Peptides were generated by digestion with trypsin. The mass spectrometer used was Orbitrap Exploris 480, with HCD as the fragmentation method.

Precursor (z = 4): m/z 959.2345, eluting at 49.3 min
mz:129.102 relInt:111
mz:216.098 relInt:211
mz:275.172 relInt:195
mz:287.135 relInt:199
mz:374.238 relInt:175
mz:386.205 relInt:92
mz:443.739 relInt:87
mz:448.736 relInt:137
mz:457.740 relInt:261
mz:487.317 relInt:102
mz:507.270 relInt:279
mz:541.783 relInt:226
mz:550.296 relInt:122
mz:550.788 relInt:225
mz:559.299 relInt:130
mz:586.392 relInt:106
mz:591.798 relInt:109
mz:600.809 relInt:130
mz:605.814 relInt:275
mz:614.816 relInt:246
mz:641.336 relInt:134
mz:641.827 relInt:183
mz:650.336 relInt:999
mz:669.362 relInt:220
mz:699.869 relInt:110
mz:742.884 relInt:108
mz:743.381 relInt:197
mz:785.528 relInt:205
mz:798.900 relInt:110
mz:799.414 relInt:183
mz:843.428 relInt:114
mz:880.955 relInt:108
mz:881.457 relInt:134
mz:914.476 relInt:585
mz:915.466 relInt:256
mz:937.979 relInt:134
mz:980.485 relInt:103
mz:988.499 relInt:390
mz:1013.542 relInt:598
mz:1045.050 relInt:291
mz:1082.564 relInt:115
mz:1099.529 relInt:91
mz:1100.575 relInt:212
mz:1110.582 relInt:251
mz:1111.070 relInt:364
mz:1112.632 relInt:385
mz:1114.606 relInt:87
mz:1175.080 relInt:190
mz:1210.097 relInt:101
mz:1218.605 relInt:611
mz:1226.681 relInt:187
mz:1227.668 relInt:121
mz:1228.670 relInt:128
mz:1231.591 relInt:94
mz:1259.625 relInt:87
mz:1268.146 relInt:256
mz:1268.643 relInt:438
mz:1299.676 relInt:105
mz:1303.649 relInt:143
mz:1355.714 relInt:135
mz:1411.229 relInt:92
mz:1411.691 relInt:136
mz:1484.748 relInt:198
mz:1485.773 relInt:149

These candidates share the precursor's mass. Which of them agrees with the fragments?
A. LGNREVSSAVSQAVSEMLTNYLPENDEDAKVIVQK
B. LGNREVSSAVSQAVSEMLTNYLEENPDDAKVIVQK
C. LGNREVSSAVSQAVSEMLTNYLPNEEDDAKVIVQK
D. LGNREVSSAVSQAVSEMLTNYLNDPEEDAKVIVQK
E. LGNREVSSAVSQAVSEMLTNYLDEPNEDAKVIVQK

It's B: LGNREVSSAVSQAVSEMLTNYLEENPDDAKVIVQK.

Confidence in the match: 99%
Ion assignments:
* 129.102 = y1-H2O+
* 216.098 = int SQ
* 275.172 = y2+
* 287.135 = int SQA
* 374.238 = y3+
* 386.205 = int AVSQ
* 448.736 = b9-H2O++
* 457.740 = b9++
* 487.317 = y4+
* 507.270 = b10++
* 541.783 = b11-H2O++
* 550.788 = b11++
* 586.392 = y5+
* 605.814 = b12-H2O++
* 614.816 = b12++
* 641.336 = b13-H2O++
* 641.827 = b13-NH3++
* 650.336 = b13++
* 669.362 = b6+
* 699.869 = b14++
* 742.884 = y13++
* 743.381 = b15++
* 785.528 = y7+
* 798.900 = b16-H2O++
* 799.414 = y14++
* 843.428 = b8+
* 880.955 = y15++
* 881.457 = y15++ iso1
* 914.476 = b9+
* 937.979 = y16++
* 980.485 = b19++
* 988.499 = y17++
* 1013.542 = b10+
* 1045.050 = y18++
* 1082.564 = b11-H2O+
* 1100.575 = b11+
* 1110.582 = y19++
* 1112.632 = y10+
* 1175.080 = y20++
* 1210.097 = y21-NH3++
* 1218.605 = y21++
* 1226.681 = y11+
* 1231.591 = b23-NH3++
* 1259.625 = y22-NH3++
* 1268.146 = y22++
* 1268.643 = y22++ iso1
* 1299.676 = b13+
* 1303.649 = y23++
* 1355.714 = y12+
* 1484.748 = y13+
* 1485.773 = b15+